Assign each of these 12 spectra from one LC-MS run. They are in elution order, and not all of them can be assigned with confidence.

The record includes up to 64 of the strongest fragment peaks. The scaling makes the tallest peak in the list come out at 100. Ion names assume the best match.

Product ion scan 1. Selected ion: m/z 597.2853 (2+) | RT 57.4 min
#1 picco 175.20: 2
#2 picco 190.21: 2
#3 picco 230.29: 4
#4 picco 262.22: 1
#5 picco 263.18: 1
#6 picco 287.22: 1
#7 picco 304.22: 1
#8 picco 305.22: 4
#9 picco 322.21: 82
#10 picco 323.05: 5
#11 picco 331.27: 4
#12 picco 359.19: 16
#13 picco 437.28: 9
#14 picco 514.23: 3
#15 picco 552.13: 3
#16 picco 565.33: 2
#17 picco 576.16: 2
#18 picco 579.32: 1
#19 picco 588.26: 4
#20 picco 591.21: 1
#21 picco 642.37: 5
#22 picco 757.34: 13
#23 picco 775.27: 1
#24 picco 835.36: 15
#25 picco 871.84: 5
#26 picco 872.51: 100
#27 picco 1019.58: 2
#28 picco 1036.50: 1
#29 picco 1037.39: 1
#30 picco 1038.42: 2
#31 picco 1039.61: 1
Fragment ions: 175.20 y1, 304.22 y2-H2O, 305.22 y2-NH3, 322.21 y2, 331.27 a1, 359.19 b1, 437.28 y3, 552.13 y4, 588.26 p-H2O^2+, 642.37 b4, 757.34 b5, 835.36 y7, 872.51 b6, 1019.58 b7
Candidate: (tmt)-EPGEDDFR
Estimated confidence: 0.90

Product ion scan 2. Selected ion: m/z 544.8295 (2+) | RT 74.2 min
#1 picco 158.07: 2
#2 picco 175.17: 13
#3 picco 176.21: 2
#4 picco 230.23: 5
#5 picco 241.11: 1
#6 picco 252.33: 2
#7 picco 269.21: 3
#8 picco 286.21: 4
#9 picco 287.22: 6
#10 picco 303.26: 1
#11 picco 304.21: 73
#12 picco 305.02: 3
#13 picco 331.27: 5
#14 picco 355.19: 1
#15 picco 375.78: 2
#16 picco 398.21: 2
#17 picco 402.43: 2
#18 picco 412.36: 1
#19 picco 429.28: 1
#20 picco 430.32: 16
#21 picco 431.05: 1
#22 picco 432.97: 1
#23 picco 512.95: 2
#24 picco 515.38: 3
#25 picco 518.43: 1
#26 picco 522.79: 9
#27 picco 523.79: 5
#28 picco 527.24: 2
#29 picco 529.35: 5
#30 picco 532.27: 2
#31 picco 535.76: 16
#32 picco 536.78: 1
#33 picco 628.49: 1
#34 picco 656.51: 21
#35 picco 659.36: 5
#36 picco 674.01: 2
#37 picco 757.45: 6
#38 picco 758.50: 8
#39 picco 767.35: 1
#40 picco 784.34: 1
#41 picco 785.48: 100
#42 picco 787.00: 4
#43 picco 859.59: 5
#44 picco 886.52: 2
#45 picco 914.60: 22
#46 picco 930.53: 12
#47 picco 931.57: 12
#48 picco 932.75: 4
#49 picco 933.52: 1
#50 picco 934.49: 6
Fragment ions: 175.17 y1, 286.21 y2-H2O, 287.22 y2-NH3, 304.21 y2, 331.27 b1, 402.43 a2, 430.32 b2, 515.38 a3, 529.35 y4-NH3, 535.76 p-H2O^2+, 656.51 b4, 659.36 y5, 757.45 a5, 758.50 y6, 785.48 b5, 886.52 a6, 914.60 b6
Candidate: (tmt)-TVLLEER
Estimated confidence: 0.80
Close rivals: something else [0.20]

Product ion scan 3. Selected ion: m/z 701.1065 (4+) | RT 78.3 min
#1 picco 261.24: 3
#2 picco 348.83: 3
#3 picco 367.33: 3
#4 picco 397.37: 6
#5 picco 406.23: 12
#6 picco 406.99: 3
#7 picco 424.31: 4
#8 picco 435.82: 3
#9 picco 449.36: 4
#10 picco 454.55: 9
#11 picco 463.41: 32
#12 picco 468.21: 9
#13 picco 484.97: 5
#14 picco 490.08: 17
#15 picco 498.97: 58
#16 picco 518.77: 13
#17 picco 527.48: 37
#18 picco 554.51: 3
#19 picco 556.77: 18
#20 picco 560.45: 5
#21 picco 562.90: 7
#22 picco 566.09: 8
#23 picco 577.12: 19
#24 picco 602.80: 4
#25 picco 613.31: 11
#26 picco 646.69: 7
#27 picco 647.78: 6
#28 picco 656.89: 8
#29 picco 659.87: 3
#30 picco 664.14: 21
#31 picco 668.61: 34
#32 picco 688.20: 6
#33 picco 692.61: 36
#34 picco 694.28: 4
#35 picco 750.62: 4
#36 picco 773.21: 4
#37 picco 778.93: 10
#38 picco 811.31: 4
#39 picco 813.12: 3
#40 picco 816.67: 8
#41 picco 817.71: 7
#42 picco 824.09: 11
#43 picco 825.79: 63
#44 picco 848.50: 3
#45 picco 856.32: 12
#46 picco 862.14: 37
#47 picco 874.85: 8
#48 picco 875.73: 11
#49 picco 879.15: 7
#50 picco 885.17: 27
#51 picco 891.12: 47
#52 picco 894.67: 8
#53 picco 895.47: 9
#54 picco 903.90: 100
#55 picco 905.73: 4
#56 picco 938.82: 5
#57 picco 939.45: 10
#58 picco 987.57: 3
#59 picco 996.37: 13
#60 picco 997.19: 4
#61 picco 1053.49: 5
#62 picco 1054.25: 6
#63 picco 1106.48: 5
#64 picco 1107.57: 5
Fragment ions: no assignments
Candidate: no confident match

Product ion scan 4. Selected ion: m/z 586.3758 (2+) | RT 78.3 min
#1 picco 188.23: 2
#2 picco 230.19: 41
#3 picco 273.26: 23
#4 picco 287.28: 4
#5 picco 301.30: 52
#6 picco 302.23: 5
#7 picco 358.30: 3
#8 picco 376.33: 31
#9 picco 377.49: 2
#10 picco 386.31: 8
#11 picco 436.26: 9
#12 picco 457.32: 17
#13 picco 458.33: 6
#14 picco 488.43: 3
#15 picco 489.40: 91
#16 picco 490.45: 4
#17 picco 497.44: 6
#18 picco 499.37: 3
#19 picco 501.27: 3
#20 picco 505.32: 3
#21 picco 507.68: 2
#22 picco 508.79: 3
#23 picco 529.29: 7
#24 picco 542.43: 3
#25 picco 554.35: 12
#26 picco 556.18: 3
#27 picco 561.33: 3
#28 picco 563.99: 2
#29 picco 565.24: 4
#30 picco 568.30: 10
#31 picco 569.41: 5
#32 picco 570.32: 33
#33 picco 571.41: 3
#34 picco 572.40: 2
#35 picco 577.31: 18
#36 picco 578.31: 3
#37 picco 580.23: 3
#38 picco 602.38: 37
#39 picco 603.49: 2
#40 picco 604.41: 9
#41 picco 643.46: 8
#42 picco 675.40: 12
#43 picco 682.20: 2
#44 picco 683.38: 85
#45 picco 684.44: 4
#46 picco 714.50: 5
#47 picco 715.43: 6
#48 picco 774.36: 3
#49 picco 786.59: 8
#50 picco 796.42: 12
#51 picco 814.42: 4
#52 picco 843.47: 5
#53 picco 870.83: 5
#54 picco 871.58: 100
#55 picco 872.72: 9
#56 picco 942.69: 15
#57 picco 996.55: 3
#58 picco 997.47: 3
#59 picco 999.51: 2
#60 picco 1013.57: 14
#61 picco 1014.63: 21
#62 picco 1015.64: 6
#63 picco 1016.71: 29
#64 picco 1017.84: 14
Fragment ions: 273.26 a1, 301.30 b1, 358.30 y1-H2O, 376.33 y1, 377.49 y1 iso1, 436.26 y6^2+, 489.40 y2, 490.45 y2 iso1, 497.44 b3, 568.30 b4, 577.31 p-H2O^2+, 604.41 y3, 675.40 y4, 683.38 b5, 684.44 b5 iso1, 796.42 b6, 871.58 y6, 872.72 y6 iso1
Candidate: (tmt)-APVADLK(tmt)
Estimated confidence: 0.95

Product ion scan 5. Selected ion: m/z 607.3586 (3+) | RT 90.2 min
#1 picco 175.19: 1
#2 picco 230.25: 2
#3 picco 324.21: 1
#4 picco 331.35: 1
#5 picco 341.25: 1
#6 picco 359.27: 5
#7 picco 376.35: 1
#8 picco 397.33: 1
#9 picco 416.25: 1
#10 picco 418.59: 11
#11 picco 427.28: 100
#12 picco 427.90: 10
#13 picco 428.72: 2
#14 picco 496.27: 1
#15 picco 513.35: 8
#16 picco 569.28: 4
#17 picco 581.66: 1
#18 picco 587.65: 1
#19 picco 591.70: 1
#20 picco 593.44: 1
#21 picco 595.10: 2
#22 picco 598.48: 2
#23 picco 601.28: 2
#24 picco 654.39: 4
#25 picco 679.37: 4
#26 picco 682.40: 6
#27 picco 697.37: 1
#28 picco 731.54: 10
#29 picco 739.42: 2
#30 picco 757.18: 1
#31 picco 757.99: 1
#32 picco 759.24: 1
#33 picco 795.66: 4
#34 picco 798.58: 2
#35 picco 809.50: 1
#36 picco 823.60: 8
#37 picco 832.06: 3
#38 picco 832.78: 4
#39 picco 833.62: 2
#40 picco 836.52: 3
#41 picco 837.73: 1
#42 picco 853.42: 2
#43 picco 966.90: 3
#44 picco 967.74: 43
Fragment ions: 359.27 b1, 427.28 y7^2+, 569.28 b3, 682.40 b4, 731.54 y13^2+, 795.66 b5, 823.60 b13^2+, 836.52 y7-NH3, 853.42 y7, 967.74 b7
Candidate: (tmt)-EPLLLGDPSRPIQR
Estimated confidence: 0.99

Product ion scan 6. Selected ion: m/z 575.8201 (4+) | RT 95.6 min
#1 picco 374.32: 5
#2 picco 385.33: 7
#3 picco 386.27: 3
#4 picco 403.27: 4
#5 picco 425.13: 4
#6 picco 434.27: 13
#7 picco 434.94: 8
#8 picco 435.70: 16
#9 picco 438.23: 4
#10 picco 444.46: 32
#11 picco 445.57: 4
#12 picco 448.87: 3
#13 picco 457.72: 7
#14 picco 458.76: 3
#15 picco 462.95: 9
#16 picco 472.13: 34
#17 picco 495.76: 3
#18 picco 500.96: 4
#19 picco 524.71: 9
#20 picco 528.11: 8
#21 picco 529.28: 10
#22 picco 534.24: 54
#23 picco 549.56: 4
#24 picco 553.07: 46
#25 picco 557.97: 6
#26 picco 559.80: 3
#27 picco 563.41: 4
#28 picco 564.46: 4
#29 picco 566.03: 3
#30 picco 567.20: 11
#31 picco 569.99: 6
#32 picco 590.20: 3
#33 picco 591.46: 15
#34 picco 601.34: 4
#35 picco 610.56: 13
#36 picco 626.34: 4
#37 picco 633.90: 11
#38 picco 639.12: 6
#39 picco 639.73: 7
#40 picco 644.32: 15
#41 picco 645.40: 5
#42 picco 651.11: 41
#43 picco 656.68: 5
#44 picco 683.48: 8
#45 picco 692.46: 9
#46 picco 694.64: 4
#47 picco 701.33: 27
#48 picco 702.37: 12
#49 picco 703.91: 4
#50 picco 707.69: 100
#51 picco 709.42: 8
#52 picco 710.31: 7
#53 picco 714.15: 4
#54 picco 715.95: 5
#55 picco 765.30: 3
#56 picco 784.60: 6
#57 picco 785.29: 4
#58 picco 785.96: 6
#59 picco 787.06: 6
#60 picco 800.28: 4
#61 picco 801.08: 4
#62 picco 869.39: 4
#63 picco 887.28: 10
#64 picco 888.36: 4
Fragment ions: 385.33 y3, 444.46 y8^2+, 472.13 y4, 529.28 y5, 534.24 b9^3+ or y14^3+, 553.07 b10^3+, 591.46 b11^3+, 610.56 b12^3+, 644.32 y6, 645.40 y6 iso1, 651.11 b7^2+, 683.48 b2-H2O, 701.33 y7 or b2, 707.69 b8^2+, 709.42 b15^3+, 887.28 y8, 888.36 y8 iso1
Candidate: (tmt)-K(tmt)NHTDFVIWGDGSPLR
Estimated confidence: 0.95

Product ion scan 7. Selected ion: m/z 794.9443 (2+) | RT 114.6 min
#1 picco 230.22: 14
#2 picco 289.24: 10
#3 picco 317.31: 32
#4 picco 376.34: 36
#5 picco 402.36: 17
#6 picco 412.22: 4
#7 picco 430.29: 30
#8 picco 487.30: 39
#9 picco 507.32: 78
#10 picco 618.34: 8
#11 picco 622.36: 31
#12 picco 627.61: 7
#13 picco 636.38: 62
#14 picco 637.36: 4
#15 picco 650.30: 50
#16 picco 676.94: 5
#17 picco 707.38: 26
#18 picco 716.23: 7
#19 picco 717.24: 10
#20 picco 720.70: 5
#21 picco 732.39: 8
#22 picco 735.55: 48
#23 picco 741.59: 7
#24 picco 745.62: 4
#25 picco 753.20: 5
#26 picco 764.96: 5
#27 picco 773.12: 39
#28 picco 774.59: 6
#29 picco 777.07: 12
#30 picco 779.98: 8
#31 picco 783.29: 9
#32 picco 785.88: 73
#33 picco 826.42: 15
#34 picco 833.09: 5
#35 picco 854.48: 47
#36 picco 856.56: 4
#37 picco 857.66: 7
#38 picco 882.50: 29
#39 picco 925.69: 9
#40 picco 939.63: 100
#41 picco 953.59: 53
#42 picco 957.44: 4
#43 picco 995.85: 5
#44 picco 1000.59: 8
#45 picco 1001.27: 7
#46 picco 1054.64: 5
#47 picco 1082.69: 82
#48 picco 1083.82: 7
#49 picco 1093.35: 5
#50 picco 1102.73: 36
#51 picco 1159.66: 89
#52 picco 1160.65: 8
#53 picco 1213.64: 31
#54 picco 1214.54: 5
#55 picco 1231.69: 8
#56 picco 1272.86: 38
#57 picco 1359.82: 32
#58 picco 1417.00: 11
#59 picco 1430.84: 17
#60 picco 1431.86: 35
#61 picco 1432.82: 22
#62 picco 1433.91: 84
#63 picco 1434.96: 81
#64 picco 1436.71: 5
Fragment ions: 289.24 a1, 317.31 b1, 376.34 a2, 618.34 y5-H2O, 636.38 y5, 637.36 y5 iso1, 707.38 y6, 735.55 b5, 785.88 p-H2O^2+, 854.48 y7, 882.50 b6, 953.59 b7, 1054.64 y9-H2O, 1272.86 y11
Candidate: (tmt)-SSLFAFAQPVHR
Estimated confidence: 0.55
Close rivals: something else [0.45]

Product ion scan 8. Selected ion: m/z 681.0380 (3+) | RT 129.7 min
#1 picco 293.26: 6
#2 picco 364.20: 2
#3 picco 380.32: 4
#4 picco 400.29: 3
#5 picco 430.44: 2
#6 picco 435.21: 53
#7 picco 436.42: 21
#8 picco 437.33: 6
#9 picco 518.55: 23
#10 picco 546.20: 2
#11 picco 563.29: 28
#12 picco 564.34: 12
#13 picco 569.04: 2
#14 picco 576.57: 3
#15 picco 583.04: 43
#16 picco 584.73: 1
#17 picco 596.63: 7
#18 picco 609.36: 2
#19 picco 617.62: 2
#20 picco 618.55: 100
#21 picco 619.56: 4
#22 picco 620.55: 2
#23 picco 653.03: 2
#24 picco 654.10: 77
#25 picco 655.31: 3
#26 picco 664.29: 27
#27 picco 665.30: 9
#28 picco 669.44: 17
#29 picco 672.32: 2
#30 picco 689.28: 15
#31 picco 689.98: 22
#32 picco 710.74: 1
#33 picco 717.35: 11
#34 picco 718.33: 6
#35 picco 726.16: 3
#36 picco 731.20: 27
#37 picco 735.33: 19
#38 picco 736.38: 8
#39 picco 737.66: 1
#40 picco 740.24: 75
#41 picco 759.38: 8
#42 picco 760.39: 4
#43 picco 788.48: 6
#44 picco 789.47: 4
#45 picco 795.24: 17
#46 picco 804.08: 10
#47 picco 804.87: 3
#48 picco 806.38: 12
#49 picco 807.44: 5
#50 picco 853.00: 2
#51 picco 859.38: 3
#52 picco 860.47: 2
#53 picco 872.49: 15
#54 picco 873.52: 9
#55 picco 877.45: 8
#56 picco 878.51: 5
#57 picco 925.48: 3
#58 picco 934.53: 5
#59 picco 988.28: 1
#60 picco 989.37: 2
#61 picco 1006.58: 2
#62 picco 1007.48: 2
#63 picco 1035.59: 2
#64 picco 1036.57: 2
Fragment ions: no assignments
Candidate: unassigned

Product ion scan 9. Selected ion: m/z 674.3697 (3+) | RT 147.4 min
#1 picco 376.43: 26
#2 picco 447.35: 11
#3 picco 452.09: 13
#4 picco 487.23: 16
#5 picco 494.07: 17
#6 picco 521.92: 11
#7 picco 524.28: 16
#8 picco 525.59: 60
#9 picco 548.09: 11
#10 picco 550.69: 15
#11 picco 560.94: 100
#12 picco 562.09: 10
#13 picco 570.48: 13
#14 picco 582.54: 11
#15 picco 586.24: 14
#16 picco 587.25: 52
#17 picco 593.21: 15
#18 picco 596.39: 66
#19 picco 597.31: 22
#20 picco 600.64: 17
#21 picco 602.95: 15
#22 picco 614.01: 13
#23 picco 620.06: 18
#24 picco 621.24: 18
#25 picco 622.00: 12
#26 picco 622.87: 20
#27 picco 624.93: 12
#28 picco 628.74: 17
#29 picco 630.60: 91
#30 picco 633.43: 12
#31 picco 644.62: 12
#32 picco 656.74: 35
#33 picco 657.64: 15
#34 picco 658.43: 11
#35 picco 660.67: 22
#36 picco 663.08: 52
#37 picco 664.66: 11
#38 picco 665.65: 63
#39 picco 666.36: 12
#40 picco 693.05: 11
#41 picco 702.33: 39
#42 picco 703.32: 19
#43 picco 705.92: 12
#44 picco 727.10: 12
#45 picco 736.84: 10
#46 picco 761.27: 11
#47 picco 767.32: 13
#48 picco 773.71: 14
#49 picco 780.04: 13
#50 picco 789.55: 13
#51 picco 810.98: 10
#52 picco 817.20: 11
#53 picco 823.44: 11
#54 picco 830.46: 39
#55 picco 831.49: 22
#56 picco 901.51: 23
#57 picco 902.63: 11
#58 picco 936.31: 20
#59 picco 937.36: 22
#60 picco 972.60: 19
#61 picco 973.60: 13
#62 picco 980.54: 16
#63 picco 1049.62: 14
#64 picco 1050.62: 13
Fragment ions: 524.28 b2, 560.94 b8^2+, 587.25 y5, 596.39 b9^2+, 660.67 b10^2+, 702.33 y6, 703.32 y6 iso1, 817.20 b13^2+, 823.44 b5, 830.46 y7, 831.49 y7 iso1, 901.51 y8, 902.63 y8 iso1, 972.60 y9, 973.60 y9 iso1, 1049.62 b7
Candidate: (tmt)-FFPSDLLAAQDPTTLR
Estimated confidence: 0.99

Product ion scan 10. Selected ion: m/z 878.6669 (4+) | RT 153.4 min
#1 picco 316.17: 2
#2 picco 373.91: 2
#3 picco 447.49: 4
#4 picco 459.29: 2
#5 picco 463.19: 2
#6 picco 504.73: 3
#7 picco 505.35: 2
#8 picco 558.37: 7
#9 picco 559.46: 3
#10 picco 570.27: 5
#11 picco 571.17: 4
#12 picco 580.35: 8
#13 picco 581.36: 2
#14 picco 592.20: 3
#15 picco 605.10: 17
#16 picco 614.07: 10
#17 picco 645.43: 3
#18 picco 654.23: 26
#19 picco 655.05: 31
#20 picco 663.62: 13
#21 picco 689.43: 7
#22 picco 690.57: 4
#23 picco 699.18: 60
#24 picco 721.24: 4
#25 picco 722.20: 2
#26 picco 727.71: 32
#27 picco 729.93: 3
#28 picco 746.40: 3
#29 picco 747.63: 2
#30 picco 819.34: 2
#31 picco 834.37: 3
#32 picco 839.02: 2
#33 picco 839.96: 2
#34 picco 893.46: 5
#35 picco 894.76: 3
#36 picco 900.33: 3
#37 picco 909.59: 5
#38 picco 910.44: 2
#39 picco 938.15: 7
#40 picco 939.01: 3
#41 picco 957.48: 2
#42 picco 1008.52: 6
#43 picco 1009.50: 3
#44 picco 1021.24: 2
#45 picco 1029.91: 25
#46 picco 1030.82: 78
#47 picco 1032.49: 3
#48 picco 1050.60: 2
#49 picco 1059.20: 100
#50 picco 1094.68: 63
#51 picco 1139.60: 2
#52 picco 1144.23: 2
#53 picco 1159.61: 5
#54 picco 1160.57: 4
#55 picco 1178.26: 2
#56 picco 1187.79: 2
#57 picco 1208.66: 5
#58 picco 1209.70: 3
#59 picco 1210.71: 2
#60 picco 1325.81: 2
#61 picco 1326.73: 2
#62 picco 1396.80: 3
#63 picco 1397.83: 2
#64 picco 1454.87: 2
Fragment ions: 459.29 b3, 463.19 y3, 558.37 b4, 559.46 b4 iso1, 580.35 y9^2+, 592.20 y4, 614.07 b10^2+, 663.62 b11^2+, 689.43 b5, 699.18 b12^2+, 721.24 y5, 722.20 y5 iso1, 727.71 b13^2+, 746.40 b6, 819.34 b15^2+, 834.37 y6, 839.02 b16-H2O^2+, 893.46 b7, 909.59 y15^2+, 938.15 y16^2+, 1008.52 b8, 1009.50 b8 iso1, 1029.91 y18^2+, 1139.60 b9, 1159.61 y9, 1160.57 y9 iso1, 1208.66 b10-H2O, 1209.70 b10-H2O iso1, 1325.81 b11, 1326.73 b11 iso1
Candidate: (tmt)-SAAVMGFDMSVAGPSGPGFEVEPEVLEEC(cam)QR
Estimated confidence: 0.90

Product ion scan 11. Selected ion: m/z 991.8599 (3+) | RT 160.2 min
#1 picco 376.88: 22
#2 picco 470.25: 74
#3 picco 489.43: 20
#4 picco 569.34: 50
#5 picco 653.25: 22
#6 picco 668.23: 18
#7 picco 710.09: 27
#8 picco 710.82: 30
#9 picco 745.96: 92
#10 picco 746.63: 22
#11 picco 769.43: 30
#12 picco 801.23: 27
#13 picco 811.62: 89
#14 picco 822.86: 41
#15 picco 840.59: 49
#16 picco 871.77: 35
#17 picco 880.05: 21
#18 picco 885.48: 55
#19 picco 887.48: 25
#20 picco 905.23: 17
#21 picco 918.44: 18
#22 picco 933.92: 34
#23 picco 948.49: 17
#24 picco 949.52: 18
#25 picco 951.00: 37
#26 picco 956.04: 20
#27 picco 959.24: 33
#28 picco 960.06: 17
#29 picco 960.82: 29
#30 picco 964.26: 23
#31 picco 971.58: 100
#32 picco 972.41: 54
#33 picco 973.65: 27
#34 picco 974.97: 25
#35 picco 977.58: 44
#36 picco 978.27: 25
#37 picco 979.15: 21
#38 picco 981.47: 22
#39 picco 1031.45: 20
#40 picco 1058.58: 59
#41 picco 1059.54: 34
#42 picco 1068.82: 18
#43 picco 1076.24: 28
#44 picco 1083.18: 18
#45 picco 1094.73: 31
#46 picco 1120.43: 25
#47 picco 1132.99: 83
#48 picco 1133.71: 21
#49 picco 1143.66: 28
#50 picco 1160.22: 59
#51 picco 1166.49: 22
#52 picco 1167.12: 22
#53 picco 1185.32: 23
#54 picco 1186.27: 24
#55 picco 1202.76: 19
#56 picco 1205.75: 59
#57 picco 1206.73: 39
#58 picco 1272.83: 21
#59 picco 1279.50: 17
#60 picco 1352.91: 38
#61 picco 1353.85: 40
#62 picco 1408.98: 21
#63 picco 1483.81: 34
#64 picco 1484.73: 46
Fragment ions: 489.43 b7^2+, 569.34 b3, 653.25 b10^2+, 745.96 b12^2+, 811.62 b13^2+, 840.59 b6, 949.52 b15-H2O^2+ or a7, 971.58 y9, 972.41 y9 iso1, 977.58 b7, 1058.58 y10, 1059.54 y10 iso1, 1205.75 y11, 1206.73 y11 iso1, 1352.91 y12, 1353.85 y12 iso1, 1483.81 y13
Candidate: (tmt)-ILLVTAHPDDDAMFFSPTLTALAER
Estimated confidence: 0.99

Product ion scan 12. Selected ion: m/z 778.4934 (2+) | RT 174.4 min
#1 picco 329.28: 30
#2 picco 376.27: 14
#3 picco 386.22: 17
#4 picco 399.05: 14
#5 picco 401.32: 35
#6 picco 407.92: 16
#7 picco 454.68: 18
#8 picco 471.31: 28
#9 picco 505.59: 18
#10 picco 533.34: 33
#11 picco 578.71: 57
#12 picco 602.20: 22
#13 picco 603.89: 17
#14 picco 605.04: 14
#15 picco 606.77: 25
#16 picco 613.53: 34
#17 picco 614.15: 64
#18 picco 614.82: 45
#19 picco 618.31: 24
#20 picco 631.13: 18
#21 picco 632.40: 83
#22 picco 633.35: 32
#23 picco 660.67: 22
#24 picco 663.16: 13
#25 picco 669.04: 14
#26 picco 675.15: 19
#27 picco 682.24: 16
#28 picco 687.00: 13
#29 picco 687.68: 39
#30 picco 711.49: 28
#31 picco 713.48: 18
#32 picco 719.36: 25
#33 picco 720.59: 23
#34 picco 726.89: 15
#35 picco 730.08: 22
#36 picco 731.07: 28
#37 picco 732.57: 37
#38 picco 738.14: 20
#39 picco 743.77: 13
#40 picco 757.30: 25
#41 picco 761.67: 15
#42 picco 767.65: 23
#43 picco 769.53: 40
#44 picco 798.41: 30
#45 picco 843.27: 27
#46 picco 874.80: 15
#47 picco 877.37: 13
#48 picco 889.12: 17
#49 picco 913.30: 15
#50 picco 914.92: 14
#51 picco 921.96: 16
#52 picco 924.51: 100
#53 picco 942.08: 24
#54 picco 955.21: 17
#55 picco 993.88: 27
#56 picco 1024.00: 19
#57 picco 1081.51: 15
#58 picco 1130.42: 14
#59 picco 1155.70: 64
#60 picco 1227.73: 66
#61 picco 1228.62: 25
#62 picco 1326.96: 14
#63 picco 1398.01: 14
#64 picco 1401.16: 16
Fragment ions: 329.28 b1, 386.22 b2, 401.32 y3, 533.34 b3, 614.82 y11^2+, 632.40 b4, 633.35 b4 iso1, 711.49 b5-H2O, 769.53 p-H2O^2+, 924.51 y8, 1155.70 b9, 1227.73 y11, 1228.62 y11 iso1
Candidate: (tmt)-VGFVPLVVDLLR
Estimated confidence: 0.65
Close rivals: something else [0.35]

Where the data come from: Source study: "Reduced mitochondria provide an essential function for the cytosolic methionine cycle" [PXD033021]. Source organism: Paratrimastix pyriformis. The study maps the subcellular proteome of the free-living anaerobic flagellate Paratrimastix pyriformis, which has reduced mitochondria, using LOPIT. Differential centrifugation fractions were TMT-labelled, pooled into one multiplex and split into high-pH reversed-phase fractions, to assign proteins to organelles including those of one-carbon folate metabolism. Sample details: material: cells; tmt channels: differential centrifugation subcellular fractions (LOPIT). The proteins underwent trypsin digestion. Instrument: Orbitrap Fusion, CID. Expect fragment mass errors of up to 0.5 m/z.